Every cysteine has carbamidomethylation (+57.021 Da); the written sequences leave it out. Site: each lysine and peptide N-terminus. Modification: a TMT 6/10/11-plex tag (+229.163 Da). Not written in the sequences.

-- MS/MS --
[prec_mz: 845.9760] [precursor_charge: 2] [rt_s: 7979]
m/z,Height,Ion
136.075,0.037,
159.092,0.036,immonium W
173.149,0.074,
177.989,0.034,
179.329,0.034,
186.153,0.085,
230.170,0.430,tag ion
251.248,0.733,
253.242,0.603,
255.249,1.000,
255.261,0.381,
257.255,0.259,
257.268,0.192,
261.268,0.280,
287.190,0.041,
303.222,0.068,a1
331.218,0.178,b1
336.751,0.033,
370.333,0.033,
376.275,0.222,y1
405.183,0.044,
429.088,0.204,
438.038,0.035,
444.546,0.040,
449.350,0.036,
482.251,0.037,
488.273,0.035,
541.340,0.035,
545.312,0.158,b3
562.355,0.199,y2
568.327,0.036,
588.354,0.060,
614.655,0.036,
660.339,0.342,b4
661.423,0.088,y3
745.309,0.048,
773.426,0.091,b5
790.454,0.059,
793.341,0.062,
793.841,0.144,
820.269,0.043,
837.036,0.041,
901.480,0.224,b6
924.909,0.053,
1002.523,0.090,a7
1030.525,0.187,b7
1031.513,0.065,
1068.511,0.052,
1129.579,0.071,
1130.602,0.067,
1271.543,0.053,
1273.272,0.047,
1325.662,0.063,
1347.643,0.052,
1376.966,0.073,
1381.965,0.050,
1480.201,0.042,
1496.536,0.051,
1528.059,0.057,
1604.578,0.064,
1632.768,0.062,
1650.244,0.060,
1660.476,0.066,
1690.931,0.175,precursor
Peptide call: TVDDLQEVWK (prob. 99%)
Modified residues: only the fixed ones
Chemical formula: C71[13C]8H125N15[15N]2O23
Intensity explained: 30%
Cleavages seen: 8 of 9
Residues the ladder does not order: V2-D3

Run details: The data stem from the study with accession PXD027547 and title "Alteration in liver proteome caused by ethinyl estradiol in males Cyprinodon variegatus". The specimen is from Cyprinodon variegatus. The study asks how the synthetic estrogen ethinyl estradiol changes the liver proteome of adult male sheepshead minnow. Fish were exposed to 100 ng/L ethinyl estradiol or a DMSO solvent control for 7 days. Five pools per treatment, each of three fish, were labelled in one TMT10-plex set and split into 8 fractions. Recorded for this sample: run type: fraction series; material: liver; sex: male; TMT mix: 5 ethinyl estradiol 100 ng/L pools and 5 solvent control (DMSO) pools; time: 7 days exposure. The peptides result from digestion with trypsin. Acquisition was done on LTQ Orbitrap Elite.